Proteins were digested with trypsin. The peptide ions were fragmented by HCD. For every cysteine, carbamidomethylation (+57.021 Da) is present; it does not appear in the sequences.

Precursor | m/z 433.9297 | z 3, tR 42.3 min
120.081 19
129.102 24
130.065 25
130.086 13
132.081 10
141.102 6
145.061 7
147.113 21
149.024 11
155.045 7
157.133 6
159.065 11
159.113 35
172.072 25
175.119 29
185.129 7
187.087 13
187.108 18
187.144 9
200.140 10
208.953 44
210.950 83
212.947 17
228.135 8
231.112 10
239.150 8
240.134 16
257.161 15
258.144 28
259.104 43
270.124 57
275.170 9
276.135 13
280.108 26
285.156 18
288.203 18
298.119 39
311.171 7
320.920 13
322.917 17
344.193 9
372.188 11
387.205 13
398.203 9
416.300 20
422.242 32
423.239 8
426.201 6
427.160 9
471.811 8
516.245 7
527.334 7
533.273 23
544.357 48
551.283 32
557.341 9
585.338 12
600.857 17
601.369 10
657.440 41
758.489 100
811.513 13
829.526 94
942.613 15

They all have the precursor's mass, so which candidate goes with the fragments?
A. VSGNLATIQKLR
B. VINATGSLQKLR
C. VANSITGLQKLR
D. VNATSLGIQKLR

The answer is A.

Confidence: 99%
Peak assignments: 758.489 y6, 829.526 y7, 544.357 y4, 259.104 int. SGN, 657.440 y5, 159.113 a2, 175.119 y1, 416.300 y3, 288.203 y2, 285.156 int. GNL, 187.108 b2, 600.857 y11 2+, 942.613 y8, 811.513 y7-H2O, 372.188 int. SGNL, 200.140 y3-NH3 2+, 557.341 y10 2+, 471.811 y8 2+, 527.334 y4-NH3